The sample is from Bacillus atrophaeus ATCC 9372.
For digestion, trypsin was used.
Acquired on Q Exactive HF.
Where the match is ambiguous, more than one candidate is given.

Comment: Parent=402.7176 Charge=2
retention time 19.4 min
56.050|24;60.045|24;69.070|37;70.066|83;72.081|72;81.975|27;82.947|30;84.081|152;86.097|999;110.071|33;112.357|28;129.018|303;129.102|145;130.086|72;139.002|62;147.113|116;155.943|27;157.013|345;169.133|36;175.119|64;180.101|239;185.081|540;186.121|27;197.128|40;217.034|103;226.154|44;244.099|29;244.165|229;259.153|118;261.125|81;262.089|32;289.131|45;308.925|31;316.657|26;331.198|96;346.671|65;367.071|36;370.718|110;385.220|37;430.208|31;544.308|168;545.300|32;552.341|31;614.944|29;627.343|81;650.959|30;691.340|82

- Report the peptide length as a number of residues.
  A total of 7 residues.

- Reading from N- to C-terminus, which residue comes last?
  The residue is lysine (K).

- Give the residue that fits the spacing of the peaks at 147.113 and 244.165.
  The separation is 97.052, consistent with proline (P) at residue mass 97.053.

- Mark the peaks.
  [(86.097, "Imm-L/I"), (244.165, "y2"), (544.308, "y5"), (84.081, "Imm-K-NH3"), (129.102, "y1-H2O"), (147.113, "y1"), (370.718, "prec-CH4SO 2+"), (331.198, "y3"), (70.066, "Imm-P"), (691.340, "y6"), (261.125, "b2"), (627.343, "y6-CH4SO"), (130.086, "y1-NH3"), (72.081, "Imm-V"), (226.154, "y2-H2O"), (197.128, "b2-CH4SO"), (60.045, "Imm-S")]

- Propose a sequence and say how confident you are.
  IM(ox)NVSPK 99%

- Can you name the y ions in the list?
  y1, y2, y3, y5 and y6.

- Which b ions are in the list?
  b2.

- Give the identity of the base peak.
  Peak m/z 86.097 -> Imm-L/I: the immonium ion of leucine or isoleucine.